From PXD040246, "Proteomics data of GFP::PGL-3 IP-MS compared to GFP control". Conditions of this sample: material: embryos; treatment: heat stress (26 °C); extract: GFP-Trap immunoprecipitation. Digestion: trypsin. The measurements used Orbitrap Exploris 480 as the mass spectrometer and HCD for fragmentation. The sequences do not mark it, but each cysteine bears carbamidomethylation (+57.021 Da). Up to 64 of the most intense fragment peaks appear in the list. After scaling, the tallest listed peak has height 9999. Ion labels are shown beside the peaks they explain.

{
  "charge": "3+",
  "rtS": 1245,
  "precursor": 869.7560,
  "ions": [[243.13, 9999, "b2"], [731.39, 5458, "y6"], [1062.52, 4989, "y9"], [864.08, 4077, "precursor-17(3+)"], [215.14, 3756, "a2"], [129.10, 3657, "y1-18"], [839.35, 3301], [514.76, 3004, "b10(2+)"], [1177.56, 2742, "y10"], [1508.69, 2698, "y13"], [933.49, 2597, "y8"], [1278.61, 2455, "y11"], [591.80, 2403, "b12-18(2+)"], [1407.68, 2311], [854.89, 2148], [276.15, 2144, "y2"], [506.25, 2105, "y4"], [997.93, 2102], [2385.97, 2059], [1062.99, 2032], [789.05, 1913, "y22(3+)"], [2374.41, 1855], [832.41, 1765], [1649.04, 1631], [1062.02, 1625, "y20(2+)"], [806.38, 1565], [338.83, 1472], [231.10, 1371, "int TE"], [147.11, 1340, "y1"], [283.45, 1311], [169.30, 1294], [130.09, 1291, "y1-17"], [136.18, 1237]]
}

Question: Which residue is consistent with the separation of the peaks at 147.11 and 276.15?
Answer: The step is 129.04; glutamate (E) has residue mass 129.04 and matches it.

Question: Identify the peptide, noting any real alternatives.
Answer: LEIEKDTAGAATETDETTPKTEEK (very high)